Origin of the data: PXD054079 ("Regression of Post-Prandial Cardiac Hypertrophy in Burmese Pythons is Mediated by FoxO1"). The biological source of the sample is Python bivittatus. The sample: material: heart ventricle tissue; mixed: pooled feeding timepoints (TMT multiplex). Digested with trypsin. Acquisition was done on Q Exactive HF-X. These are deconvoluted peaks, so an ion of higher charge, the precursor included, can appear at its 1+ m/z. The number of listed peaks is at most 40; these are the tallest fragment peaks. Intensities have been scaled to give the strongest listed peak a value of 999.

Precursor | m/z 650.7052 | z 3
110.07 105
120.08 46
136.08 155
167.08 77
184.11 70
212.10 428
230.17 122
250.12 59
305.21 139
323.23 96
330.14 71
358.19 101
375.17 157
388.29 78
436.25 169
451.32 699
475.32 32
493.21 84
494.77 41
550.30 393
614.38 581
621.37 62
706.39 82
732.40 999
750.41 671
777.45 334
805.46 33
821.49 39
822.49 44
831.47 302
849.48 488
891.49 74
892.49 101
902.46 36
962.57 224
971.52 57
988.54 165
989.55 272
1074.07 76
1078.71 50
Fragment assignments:
y1: 451.32
y2: 614.38
y3: 777.45
y4: 891.49
y5: 988.54
y5++: 494.77
b1: 436.25
b2: 550.30
b4: 750.41
b5: 849.48
b6: 962.57
y5-NH3: 971.52
b4-H2O: 732.40
b5-H2O: 831.47
a3: 621.37
a5: 821.49
internal PN-CO: 184.11
internal PN: 212.10
internal PNY: 375.17
imm. Y: 136.08
whole tag: 305.21
Candidates:
#1 (tmtpro)-MNVTVLPNYYK(tmtpro) | confident
Modifications: a TMTpro tag on the N-terminus and a TMTpro tag on K11
Calculated monoisotopic mass: 1949.0942 Da
Mass error: -0.2 ppm
Backbone bonds with an ion: 9 of 10
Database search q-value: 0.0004
Protein match: Leucine-rich PPR motif-containing protein, mitochondrial (LRPPRC, A0A9F2NB06)
Position in protein: 612-622
Organism: Python bivittatus
Residues the ladder does not order: V3-T4